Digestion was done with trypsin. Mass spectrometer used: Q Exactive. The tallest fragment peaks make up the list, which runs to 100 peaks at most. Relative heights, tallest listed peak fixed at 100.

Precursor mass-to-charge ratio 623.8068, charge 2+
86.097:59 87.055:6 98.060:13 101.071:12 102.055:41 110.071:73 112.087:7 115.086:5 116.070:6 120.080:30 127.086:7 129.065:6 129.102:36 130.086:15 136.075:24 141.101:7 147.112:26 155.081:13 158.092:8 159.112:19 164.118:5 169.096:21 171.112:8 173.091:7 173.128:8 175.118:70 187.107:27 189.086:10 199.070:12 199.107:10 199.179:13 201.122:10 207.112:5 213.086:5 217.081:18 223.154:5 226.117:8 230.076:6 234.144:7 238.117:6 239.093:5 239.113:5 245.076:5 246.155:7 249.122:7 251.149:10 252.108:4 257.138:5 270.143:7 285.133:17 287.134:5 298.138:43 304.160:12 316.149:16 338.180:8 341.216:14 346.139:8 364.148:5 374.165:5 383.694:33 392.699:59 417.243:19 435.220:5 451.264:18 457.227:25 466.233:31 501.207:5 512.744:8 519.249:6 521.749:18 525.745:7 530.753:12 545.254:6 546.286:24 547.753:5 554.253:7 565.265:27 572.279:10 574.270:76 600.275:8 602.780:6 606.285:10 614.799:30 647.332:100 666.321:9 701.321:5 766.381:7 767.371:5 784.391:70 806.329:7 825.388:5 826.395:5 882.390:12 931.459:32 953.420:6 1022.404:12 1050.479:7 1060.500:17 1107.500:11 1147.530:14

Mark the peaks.
imm L/I: 86.097
imm E: 102.055
imm H: 110.071
imm R-NH3: 112.087
imm F: 120.080
y1-NH3: 158.092
a2: 159.112
b2-H2O: 169.096
y1: 175.118
b2: 187.107
int(SE-CO): 189.086
int(SE-H2O): 199.070
int(SE): 217.081
int(HT): 239.113
int(FH-CO): 257.138
int(FH): 285.133
y2-NH3: 287.134
b3-H2O: 298.138
y2: 304.160
b3: 316.149
int(SEF-H2O): 346.139
int(SEF): 364.148
y6-H2O++: 383.694
y6++: 392.699
y3: 417.243
y7-H2O++: 457.227
y7++: 466.233
int(SEFH): 501.207
y8-H2O++: 521.749
y8++: 530.753
y4: 546.286
y9-H2O++: 565.265
a5: 572.279
y9++: 574.270
b5: 600.275
parent-H2O++: 614.799
y5: 647.332
b6: 701.321
y6-H2O: 766.381
y6-NH3: 767.371
y6: 784.391
y7: 931.459
y8: 1060.500
y9: 1147.530

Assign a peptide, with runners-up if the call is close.
VSEFHTELER
Assignment confidence: very strong

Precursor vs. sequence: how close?
Theoretical m/z = 623.8068, thus error = +0.1 ppm.

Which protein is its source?
26S proteasome non-ATPase regulatory subunit 8 (PSMD8, A0A671XM59), residues 120 to 129.

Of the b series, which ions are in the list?
b2, b3, b5 and b6.